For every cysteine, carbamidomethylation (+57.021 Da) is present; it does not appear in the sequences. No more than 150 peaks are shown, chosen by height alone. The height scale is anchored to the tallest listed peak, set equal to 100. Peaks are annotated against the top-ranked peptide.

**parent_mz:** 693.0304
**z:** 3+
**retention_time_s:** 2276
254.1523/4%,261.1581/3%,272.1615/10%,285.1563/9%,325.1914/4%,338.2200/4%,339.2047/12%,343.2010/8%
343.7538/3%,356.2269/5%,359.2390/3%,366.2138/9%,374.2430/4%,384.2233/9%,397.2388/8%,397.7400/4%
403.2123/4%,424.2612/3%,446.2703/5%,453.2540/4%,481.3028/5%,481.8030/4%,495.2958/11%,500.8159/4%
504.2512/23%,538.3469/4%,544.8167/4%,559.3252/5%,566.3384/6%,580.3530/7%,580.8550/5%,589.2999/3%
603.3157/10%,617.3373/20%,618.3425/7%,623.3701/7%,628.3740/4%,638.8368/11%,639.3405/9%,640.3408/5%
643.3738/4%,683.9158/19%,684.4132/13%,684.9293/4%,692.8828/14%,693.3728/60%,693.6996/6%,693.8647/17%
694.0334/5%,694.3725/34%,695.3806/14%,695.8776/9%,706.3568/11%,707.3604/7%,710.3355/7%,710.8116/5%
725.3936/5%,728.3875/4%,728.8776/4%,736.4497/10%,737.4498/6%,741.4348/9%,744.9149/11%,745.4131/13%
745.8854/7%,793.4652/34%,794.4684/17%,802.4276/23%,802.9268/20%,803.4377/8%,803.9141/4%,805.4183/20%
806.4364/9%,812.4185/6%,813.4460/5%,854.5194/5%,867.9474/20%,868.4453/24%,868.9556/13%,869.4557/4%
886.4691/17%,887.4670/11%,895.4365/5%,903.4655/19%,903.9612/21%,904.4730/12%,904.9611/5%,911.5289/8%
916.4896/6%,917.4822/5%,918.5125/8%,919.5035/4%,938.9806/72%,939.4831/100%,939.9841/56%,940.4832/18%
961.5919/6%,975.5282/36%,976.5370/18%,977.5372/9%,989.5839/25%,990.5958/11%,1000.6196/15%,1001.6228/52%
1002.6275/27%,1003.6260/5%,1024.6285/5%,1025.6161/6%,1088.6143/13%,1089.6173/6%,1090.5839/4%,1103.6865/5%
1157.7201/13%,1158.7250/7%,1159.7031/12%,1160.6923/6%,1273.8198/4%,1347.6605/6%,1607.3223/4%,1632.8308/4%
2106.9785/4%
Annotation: y19++ iso1 at 939.4831; y19++ at 938.9806; y19++ iso2 at 939.9841; y17++ iso1 at 868.4453; y5 at 504.2512; y16++ at 802.4276; y18++ iso1 at 903.9612; y6 at 617.3373; y16++ iso1 at 802.9268; y17++ at 867.9474; y18++ at 903.4655; y19++ iso3 at 940.4832; y15++ iso1 at 745.4131; int LAPG at 339.2047; y15++ at 744.9149; y13++ at 638.8368; b3 at 272.1615; y12++ at 603.3157; y13++ iso1 at 639.3405; b4 at 343.2010; y6 iso1 at 618.3425; b14 at 1347.6605; b4-H2O at 325.1914; b3-H2O at 254.1523; int PGIGE[Cation:Na]I at 589.2999
Top hit: TVAAMDVLAPGIGEIIGGSQR and a sodium ion in place of a proton (+21.982 Da), position not fixed by the fragments 90%

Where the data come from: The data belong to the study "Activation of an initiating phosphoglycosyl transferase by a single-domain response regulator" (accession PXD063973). The sample under study is from Myxococcus xanthus DK 1622. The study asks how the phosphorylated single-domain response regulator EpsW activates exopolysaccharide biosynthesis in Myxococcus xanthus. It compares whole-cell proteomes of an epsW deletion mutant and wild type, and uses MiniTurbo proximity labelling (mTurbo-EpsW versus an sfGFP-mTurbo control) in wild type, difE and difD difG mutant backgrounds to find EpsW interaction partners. enzyme=trypsin. For these measurements the instrument was Orbitrap Exploris 480 and fragmentation was done by HCD.